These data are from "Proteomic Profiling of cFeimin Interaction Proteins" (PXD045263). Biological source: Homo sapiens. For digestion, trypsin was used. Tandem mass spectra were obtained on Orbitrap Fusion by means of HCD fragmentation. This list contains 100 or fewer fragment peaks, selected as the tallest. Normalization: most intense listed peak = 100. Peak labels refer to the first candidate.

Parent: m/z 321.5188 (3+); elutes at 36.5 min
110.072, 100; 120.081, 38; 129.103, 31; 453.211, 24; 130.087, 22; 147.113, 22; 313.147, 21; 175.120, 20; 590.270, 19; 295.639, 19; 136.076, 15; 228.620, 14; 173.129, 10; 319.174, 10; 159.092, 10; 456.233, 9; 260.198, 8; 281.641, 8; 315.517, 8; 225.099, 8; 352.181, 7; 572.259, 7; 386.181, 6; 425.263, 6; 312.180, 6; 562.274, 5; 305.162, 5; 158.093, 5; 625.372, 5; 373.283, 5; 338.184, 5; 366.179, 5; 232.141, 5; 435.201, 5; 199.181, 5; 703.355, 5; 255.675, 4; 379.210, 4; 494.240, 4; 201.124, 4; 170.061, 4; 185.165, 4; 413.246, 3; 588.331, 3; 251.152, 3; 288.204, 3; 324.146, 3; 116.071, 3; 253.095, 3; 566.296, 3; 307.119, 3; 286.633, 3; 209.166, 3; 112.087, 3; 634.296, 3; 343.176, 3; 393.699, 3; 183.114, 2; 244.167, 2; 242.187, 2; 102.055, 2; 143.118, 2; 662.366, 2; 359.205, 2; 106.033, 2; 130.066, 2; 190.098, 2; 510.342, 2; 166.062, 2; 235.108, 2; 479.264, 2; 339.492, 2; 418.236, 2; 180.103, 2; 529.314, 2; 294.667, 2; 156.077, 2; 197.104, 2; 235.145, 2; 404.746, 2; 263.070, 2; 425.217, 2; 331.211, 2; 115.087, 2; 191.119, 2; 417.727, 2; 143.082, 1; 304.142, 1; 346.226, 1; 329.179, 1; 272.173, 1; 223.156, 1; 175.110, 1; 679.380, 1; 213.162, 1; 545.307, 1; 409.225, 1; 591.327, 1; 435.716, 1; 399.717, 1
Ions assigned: y1 147.11; y2 260.20; y3 373.28; y4 510.34; y4++ 255.68; y5 625.37; y7++ 413.25; b2 225.10; b3 338.18; b4 453.21; b5 590.27; b5++ 295.64; b6 703.36; b6++ 352.18; y1-H2O 129.10; y1-NH3 130.09; y2-H2O 242.19; b4-H2O 435.20; b5-H2O 572.26; b5-H2O++ 286.63; b6-H2O++ 343.18; b7-H2O++ 399.72; a2 197.10; a4 425.22; a5 562.27; p-H2O+++ 315.52; internal SL-CO 173.13; internal SL-H2O 183.11; internal SL 201.12; internal HL-CO 223.16; internal HL 251.15; internal DH 253.10; internal LDH 366.18; internal LDHL 479.26; immonium H 110.07
Candidates: {"HSLDHLLK": 0.99}
Modified residues: none
Elemental formula: C43H71N13O12
Backbone bonds with an ion: 7 of 7
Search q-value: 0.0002